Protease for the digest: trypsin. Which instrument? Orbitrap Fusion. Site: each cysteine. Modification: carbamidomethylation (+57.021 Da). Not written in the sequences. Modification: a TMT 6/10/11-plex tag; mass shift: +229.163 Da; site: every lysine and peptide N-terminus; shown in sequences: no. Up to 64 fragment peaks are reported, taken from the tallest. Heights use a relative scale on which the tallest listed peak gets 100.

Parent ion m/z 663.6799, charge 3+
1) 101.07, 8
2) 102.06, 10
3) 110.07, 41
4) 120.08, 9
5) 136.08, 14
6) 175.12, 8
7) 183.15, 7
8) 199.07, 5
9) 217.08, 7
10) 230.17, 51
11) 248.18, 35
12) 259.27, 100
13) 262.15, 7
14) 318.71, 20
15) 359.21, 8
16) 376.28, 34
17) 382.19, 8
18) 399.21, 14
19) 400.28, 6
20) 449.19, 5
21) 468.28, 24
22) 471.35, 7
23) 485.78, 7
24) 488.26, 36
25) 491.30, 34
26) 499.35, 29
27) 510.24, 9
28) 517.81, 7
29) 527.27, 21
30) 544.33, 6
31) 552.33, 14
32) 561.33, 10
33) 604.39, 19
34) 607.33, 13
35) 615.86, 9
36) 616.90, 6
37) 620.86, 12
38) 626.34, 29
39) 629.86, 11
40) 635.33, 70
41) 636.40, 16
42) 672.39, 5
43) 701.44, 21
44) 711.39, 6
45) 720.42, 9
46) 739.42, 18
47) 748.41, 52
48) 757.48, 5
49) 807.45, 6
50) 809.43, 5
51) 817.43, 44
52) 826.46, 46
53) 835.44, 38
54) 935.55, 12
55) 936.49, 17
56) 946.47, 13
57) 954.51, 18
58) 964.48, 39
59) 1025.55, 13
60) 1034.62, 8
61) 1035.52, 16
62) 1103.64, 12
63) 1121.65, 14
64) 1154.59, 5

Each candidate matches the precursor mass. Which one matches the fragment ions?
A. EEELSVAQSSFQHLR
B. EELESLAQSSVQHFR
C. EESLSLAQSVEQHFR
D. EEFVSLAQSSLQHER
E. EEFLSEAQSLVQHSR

Final answer: E, EEFLSEAQSLVQHSR.

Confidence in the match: 0.99
Labelled peaks:
175.12  y1
262.15  y2
399.21  y3
527.27  y4
626.34  y5
739.42  y6
826.46  y7
954.51  y8
1025.55  y9
1154.59  y10
359.21  b1
488.26  b2
635.33  b3
748.41  b4
835.44  b5
964.48  b6
1035.52  b7
382.19  y3-NH3
510.24  y4-NH3
809.43  y7-NH3
817.43  b5-H2O
946.47  b6-H2O
607.33  a3
720.42  a4
807.45  a5
936.49  a6
199.07  internal-SE-H2O
217.08  internal-SE
101.07  Imm-Q
102.06  Imm-E
110.07  Imm-H
120.08  Imm-F
230.17  tag ion